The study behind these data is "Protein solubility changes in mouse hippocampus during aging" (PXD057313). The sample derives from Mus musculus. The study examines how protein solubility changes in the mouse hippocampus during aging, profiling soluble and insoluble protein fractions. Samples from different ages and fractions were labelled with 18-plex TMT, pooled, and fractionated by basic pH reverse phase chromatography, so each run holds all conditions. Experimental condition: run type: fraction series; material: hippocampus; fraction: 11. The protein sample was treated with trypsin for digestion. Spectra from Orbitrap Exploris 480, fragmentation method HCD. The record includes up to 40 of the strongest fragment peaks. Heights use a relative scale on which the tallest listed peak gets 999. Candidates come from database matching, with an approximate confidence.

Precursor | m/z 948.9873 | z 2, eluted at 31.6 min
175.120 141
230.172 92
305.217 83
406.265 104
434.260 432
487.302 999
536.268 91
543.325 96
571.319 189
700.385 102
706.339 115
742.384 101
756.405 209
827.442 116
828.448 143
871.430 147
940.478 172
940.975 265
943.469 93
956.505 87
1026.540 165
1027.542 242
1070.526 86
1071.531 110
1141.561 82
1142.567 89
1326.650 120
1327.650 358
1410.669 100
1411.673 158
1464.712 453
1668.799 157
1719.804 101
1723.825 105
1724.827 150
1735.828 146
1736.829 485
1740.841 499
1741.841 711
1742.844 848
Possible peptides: {"[TMTpro]-EHGNEAQAGPDAALGR": 0.99}
Modifications: a TMTpro tag on the N-terminus; Error: +10.0 ppm; Explained intensity: 44%; Bonds covered: 8 of 15; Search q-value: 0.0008; Species: Mus musculus; Order not fixed by the main ion series: G3-N4, A6-Q7, G9-D11, A12-G15
Interpreted peaks:
m/z 175.12: y1
m/z 487.30: y5
m/z 756.41: y8
m/z 827.44: y9
m/z 1026.54: y11
m/z 1326.65: y14
m/z 434.26: b1
m/z 571.32: b2
m/z 742.38: b4
m/z 871.43: b5
m/z 1070.53: b7
m/z 1141.56: b8
m/z 1410.67: b11
m/z 406.27: a1
m/z 543.33: a2
m/z 940.48: precursor-NH3(2+)
m/z 305.22: intact tag
m/z 940.98: precursor-NH3(2+) 13C
m/z 1071.53: b7 13C
m/z 1142.57: b8 13C
m/z 1411.67: b11 13C